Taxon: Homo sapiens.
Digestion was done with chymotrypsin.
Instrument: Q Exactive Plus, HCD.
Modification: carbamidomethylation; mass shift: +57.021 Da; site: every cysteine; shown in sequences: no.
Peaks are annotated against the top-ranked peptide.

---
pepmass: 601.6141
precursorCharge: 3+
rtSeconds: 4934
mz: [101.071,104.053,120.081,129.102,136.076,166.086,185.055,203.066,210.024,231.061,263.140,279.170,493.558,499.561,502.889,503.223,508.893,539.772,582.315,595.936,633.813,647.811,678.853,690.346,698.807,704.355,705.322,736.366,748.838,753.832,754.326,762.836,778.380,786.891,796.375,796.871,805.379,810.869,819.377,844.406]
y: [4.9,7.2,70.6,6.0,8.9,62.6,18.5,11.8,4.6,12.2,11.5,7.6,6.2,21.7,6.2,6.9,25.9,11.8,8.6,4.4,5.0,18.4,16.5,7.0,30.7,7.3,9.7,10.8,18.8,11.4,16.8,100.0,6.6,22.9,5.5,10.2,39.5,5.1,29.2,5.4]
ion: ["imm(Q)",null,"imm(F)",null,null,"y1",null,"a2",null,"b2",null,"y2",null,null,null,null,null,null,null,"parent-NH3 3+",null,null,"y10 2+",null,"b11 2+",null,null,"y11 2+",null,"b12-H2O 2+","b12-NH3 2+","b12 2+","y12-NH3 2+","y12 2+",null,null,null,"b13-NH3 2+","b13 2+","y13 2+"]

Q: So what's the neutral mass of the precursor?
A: 1801.820 Da = 3 × (m/z − 1.00728).

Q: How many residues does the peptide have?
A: A total of 14 residues.

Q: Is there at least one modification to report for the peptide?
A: Yes, specifically deamidation on N4.

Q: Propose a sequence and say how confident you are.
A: DDTN[Deamidated]HERERLEQLF
Certainty: 99%

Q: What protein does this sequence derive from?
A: 2',3'-cyclic-nucleotide 3'-phosphodiesterase (CNP, P09543), residues 122 to 135.